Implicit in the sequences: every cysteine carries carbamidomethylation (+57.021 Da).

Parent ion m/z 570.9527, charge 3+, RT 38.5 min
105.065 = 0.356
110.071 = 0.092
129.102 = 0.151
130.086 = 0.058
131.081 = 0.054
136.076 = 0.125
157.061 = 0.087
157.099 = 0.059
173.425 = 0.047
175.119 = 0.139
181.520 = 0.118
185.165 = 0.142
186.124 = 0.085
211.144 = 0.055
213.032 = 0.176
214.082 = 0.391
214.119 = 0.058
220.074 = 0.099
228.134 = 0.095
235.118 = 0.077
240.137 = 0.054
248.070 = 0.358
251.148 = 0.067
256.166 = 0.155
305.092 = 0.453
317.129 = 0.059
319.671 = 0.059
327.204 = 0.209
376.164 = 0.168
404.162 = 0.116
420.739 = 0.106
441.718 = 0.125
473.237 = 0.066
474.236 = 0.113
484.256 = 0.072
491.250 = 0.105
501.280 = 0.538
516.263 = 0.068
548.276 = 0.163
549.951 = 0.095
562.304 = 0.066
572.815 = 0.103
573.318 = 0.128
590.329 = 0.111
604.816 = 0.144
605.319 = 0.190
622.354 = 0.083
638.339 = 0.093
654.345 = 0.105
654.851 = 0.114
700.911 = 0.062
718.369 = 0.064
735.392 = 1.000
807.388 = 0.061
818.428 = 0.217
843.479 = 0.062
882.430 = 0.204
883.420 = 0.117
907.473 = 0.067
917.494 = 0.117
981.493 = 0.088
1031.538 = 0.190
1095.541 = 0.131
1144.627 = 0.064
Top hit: SCGVVINVM(+15.99)PHPAASR
Confidence: almost certain, 99%
Modified residues: oxidation on M9
Formula: C71H119N23O22S2
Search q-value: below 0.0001
Measured neutral mass: 1709.836 Da
Peaks accounted for:
105.065 = 0.356 (?)
110.071 = 0.092 (immonium H)
129.102 = 0.151 (internal GV-CO)
130.086 = 0.058 (?)
131.081 = 0.054 (?)
136.076 = 0.125 (?)
157.061 = 0.087 (?)
157.099 = 0.059 (internal GV)
173.425 = 0.047 (?)
175.119 = 0.139 (y1)
181.520 = 0.118 (?)
185.165 = 0.142 (?)
186.124 = 0.085 (internal NV-CO)
211.144 = 0.055 (?)
213.032 = 0.176 (?)
214.082 = 0.391 (?)
214.119 = 0.058 (internal NV)
220.074 = 0.099 (a2)
228.134 = 0.095 (internal IN)
235.118 = 0.077 (internal PH)
240.137 = 0.054 (internal PAA)
248.070 = 0.358 (b2)
251.148 = 0.067 (?)
256.166 = 0.155 (internal GVV)
305.092 = 0.453 (b3)
317.129 = 0.059 (internal CGV)
319.671 = 0.059 (y6^2)
327.204 = 0.209 (internal VIN)
376.164 = 0.168 (a4)
404.162 = 0.116 (b4)
420.739 = 0.106 (?)
441.718 = 0.125 (y8^2)
473.237 = 0.066 (?)
474.236 = 0.113 (internal INVM(+15.99))
484.256 = 0.072 (y5-NH3)
491.250 = 0.105 (y9^2)
501.280 = 0.538 (y5)
516.263 = 0.068 (?)
548.276 = 0.163 (y10^2)
549.951 = 0.095 (?)
562.304 = 0.066 (?)
572.815 = 0.103 (y11-CH4SO^2)
573.318 = 0.128 (y11-CH4SO^2 iso1)
590.329 = 0.111 (?)
604.816 = 0.144 (y11^2)
605.319 = 0.190 (y11^2 iso1)
622.354 = 0.083 (y12-CH4SO^2)
638.339 = 0.093 (y6)
654.345 = 0.105 (y12^2)
654.851 = 0.114 (y12^2 iso1)
700.911 = 0.062 (?)
718.369 = 0.064 (y7-NH3)
735.392 = 1.000 (y7)
807.388 = 0.061 (?)
818.428 = 0.217 (y8-CH4SO)
843.479 = 0.062 (?)
882.430 = 0.204 (y8)
883.420 = 0.117 (?)
907.473 = 0.067 (?)
917.494 = 0.117 (y9-CH4SO)
981.493 = 0.088 (y9)
1031.538 = 0.190 (y10-CH4SO)
1095.541 = 0.131 (y10)
1144.627 = 0.064 (y11-CH4SO)

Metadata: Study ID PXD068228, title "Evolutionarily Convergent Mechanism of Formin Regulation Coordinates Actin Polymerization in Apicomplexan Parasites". The origin of the sample is Toxoplasma gondii ME49. Conditions of this sample: strain: ME49; extract: in-gel tryptic digest. The proteins were cleaved with trypsin. Measurements were performed with Orbitrap Eclipse as the instrument.